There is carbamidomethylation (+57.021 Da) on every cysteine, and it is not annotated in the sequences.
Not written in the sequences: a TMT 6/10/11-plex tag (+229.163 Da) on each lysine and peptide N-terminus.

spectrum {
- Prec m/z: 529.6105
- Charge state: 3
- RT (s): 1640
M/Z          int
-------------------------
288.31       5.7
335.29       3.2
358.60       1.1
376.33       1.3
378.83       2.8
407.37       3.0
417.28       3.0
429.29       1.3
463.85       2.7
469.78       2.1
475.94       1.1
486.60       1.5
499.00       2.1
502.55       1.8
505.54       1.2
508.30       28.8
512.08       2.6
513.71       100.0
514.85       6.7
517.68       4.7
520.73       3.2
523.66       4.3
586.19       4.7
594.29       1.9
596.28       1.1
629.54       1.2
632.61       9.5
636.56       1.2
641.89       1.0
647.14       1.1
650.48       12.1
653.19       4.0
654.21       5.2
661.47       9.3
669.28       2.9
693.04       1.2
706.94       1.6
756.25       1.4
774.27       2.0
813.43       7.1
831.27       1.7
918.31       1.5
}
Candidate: QATMLGSHDELR
P(correct): 99%
Mods: only the fixed ones
Calculated monoisotopic mass: 1585.8085 Da
Matched intensity: 19%
Bonds covered: 6 of 11
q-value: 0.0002
Protein: DNA-directed RNA polymerase I subunit RPA1 (POLR1A, O95602)
Measured neutral mass: 1585.810 Da
What each peak is:
288.31  y2
335.29  y5++
378.83  y6++
417.28  y3
463.85  y8++
650.48  b10++
661.47  b4
669.28  y5
813.43  y7

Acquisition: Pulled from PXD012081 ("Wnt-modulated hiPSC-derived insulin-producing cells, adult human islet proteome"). Sample origin: Homo sapiens. The study tests whether modulating Wnt signalling (WNT3A, WNT4, WNT5A, WNT5B, WNT5A plus WNT5B, or the tankyrase inhibitor G007-LK) helps hiPSC-derived stage 7 insulin-producing cells mature toward adult human islets. Cells from three hiPSC lines at stages S6, S7 day 7, S7 day 14 and Wnt-modulated S7 cells, together with pooled adult human islets, were compared by TMT 11-plex global proteomics. Each LC-MS run is one basic-pH fraction of a multiplexed pool, so each run holds all conditions. The sample: run type: fraction series; material: hiPSC-derived pancreatic endocrine cells and adult pancreatic islets (mixed in TMT pool); extract: basic pH reversed-phase peptide fraction. Digest: trypsin. Fragmentation was carried out by CID, with Orbitrap Fusion as the instrument. Fragment tolerance: 0.5 m/z.